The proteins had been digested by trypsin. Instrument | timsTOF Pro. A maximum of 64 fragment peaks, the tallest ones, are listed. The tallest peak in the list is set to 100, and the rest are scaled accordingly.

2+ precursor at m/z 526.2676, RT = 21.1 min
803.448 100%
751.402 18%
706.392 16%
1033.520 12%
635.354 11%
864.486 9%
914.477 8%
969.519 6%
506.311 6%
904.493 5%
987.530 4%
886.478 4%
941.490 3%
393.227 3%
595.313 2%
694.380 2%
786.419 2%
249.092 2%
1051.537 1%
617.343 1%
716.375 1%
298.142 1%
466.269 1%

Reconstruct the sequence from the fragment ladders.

The precursor appears at m/z 526.2676 with charge 2+; its neutral mass is 1050.521 Da.

Beginning at water plus a proton (19.018), read the y ions from the C-terminus:
y? 393.227: +374.209 = a gap (residues unknown)
y? 506.311: +113.084 = L/I
y? 635.354: +129.043 = E
y? 706.392: +71.038 = A
y? 803.448: +97.056 = P
y? 904.493: +101.045 = T
From: last y ion; to: whole peptide (MH+); difference: 147.03 = M(+15.99)

Result: M[Oxidation]TPAEL[374.209 Da], incomplete where a mass is shown. Leu and Ile weigh the same, so both are written L.

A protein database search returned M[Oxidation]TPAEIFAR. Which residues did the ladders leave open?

FAR weighs 374.207, for the gap of 374.209.
The peptide's calculated mass is 1050.517 Da.

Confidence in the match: very high, 99%
Identified fragments:
m/z 803.448: y7
m/z 706.392: y6
m/z 635.354: y5
m/z 506.311: y4
m/z 904.493: y8
m/z 886.478: y8-H2O
m/z 393.227: y3
m/z 595.313: b6-CH4SO
m/z 786.419: y7-NH3
m/z 249.092: b2
m/z 1051.537: parent
m/z 617.343: y5-H2O
m/z 298.142: int PAE